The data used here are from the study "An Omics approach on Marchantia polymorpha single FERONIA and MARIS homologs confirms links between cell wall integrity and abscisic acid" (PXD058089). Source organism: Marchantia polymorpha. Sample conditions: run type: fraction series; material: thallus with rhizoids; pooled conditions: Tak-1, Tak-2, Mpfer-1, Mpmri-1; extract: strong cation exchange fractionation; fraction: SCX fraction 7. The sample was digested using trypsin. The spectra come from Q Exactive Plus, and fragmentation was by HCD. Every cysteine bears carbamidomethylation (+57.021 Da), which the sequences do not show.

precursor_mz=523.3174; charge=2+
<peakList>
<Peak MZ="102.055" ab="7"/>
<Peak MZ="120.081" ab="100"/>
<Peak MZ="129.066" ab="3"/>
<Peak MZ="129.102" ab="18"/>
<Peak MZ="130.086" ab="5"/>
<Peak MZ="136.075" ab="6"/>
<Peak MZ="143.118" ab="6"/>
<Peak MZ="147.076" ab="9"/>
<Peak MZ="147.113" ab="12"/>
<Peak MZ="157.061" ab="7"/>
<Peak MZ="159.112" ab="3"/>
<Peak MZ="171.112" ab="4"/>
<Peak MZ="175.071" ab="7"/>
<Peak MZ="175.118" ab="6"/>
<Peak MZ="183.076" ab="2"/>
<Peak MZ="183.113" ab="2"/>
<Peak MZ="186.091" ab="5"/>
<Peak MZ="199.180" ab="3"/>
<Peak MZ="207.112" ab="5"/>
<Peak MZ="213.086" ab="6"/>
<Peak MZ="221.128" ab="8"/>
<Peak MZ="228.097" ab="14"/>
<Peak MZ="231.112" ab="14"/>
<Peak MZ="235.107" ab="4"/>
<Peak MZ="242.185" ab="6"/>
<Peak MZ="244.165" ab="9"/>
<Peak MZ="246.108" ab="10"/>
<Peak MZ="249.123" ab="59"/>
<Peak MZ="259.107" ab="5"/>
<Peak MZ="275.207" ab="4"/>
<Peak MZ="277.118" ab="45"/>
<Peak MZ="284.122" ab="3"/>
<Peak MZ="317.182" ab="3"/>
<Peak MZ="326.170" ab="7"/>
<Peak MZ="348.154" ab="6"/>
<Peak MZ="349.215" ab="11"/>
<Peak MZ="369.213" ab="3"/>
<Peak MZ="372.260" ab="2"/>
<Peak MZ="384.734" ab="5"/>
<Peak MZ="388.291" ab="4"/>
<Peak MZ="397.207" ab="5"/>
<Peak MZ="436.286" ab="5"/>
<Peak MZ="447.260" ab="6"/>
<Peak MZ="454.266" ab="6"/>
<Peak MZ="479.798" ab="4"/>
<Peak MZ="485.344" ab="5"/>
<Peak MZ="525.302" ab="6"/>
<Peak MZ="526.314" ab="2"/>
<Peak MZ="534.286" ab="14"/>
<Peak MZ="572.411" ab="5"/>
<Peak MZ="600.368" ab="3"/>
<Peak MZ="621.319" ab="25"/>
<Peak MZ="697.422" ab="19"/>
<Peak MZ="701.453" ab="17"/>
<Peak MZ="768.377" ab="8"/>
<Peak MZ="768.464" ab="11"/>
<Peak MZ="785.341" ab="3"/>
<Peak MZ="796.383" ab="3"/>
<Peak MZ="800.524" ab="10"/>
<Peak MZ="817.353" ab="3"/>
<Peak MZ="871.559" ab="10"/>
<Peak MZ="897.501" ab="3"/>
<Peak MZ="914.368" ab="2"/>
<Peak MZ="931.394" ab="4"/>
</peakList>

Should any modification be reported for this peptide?
Modifications to report: none.

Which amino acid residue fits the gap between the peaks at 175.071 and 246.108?
Gap: 71.037 | Match: alanine (A) | Residue mass: 71.037

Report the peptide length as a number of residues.
The peptide is 10 residues long.

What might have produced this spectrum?
1. SSAVEAILKK, very high, 99%

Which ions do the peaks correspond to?
129.102 is y1-H2O | 701.453 is y6 | 228.097 is b3-H2O | 147.113 is y1 | 800.524 is y7 | 246.108 is b3 | 871.559 is y8 | 147.076 is a2 | 175.071 is b2 | 157.061 is b2-H2O | 102.055 is imm E | 130.086 is y1-NH3 | 436.286 is y8²⁺ | 572.411 is y5 | 479.798 is y9²⁺ | 275.207 is y2 | 388.291 is y3